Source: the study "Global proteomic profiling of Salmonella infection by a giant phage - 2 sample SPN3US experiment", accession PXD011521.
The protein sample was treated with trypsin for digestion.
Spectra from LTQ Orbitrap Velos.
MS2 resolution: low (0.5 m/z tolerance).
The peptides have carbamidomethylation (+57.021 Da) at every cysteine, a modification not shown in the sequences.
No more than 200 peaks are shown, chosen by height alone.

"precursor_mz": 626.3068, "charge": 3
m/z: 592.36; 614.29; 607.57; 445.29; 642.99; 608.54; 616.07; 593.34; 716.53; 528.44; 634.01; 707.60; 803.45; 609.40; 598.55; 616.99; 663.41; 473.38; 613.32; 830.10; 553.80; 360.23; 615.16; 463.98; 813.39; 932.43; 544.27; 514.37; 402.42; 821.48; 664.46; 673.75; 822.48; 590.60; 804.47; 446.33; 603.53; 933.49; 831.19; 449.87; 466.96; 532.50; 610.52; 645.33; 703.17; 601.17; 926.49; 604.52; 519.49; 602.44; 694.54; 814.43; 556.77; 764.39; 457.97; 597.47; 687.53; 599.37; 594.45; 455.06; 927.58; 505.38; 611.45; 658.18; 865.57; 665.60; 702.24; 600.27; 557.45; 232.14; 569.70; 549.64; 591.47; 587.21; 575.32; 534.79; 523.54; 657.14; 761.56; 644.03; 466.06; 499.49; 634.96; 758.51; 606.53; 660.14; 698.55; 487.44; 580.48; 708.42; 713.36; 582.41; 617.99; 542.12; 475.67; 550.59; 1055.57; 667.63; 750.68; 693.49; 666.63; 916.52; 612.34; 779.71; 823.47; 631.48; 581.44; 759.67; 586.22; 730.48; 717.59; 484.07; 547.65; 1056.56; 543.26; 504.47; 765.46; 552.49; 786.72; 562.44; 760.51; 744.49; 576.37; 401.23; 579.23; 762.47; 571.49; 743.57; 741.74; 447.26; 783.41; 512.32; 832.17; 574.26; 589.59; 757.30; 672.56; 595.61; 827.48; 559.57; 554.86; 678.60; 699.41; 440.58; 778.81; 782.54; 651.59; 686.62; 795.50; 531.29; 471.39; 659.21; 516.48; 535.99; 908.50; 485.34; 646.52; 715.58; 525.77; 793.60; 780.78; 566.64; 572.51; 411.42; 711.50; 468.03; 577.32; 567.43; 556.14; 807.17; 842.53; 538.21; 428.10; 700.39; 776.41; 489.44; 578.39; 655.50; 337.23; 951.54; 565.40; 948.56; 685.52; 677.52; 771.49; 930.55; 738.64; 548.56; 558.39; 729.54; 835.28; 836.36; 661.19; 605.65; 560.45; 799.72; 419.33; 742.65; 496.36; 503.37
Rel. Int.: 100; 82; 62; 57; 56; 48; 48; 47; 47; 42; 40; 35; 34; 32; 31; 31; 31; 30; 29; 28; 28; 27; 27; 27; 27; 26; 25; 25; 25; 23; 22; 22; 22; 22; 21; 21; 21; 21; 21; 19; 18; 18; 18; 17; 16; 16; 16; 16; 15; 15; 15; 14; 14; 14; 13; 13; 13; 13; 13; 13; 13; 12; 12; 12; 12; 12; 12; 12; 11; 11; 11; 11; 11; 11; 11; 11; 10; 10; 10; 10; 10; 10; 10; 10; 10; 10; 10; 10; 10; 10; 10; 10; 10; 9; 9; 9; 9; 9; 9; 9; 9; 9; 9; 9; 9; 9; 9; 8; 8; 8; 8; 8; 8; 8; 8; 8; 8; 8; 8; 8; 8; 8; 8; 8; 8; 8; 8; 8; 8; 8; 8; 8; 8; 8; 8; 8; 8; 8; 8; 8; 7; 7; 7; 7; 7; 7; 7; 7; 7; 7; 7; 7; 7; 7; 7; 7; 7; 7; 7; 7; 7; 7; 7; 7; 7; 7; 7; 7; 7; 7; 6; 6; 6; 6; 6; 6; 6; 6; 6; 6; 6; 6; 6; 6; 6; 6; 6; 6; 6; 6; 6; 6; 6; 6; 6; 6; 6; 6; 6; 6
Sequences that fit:
- AQHFIDTLEGTAFPNSK as its M+1 isotope [0.80]
- AQ(deam)HFIDTLEGTAFPNSK [0.05]
The extra dalton could be deamidation or an isotope peak.
Neutral mass: 1875.899 Da (M+1 peak)
Interpreted peaks under the best match:
445.29	y(4)
592.36	y(5)
663.41	y(6)
764.39	y(7)
821.48	y(8)
532.50	y(10)^2
337.23	b(3)
597.47	b(5)
813.39	b(7)
926.49	b(8)
463.98	b(8)^2
1055.57	b(9)
528.44	b(9)^2
556.77	b(10)^2
607.57	b(11)^2
642.99	b(12)^2
716.53	b(13)^2
865.57	b(16)^2
598.55	b(11)-18^2
634.01	b(12)-18^2
707.60	b(13)-18^2
446.33	y(4)+i
593.34	y(5)+i
765.46	y(7)+i
814.43	b(7)+i